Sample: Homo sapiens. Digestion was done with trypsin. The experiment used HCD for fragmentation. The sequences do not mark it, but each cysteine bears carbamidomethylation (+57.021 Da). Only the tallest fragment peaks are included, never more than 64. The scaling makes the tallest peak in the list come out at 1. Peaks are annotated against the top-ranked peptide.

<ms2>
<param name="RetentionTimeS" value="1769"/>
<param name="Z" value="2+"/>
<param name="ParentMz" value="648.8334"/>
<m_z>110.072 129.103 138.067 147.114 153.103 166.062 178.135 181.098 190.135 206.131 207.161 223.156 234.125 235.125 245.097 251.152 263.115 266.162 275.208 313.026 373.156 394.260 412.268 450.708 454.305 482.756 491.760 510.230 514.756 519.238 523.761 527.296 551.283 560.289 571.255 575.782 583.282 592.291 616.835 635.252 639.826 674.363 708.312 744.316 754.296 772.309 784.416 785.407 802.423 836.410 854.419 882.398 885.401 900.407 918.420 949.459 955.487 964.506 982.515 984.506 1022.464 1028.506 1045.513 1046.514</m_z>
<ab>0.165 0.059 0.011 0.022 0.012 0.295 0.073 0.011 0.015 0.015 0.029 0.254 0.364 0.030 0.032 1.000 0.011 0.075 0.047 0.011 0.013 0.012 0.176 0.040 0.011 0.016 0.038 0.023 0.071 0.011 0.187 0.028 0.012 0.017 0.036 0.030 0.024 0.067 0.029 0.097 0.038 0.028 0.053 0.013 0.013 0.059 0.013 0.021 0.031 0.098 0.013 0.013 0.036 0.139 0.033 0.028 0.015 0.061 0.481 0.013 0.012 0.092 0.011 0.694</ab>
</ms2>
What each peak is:
| m/z | ion |
|---|---|
| 147.11 | y1 +K |
| 275.21 | y2 +K |
| 412.27 | y3 +H |
| 527.30 | y4 +D |
| 674.36 | y5 +F |
| 802.42 | y6 +Q |
| 949.46 | y7 +M[Oxidation] |
| 1046.51 | y8 +P |
| 523.76 | y8^2 |
| 592.29 | y9^2 +H |
| 251.15 | b2 +LH |
| 885.40 | b7 |
| 1022.46 | b8 +H |
| 575.78 | b9^2 +K |
| 129.10 | y1-H2O |
| 394.26 | y3-H2O |
| 784.42 | y6-H2O |
| 982.52 | y8-CH4SO |
| 1028.51 | y8-H2O |
| 491.76 | y8-CH4SO^2 |
| 514.76 | y8-H2O^2 |
| 560.29 | y9-CH4SO^2 |
| 583.28 | y9-H2O^2 |
| 223.16 | a2 |
| 616.84 | precursor-CH4SO^2 |
| 639.83 | precursor-H2O^2 |
| 245.10 | internal-PM[Oxidation] |
| 266.16 | internal-HK |
| 373.16 | internal-PM[Oxidation]Q |
| 635.25 | internal-PM[Oxidation]QFD |
| 772.31 | internal-PM[Oxidation]QFDH |
| 110.07 | imm(H) |
Candidate: LHPM[Oxidation]QFDHKK (confidence 99%)
Formula: C58H89N17O15S | Calculated monoisotopic mass: 1295.6445 Da | Source protein: Mediator of RNA polymerase II transcription subunit 7 (MED7, O43513) | Organism: Homo sapiens | Order not fixed by the main ion series: none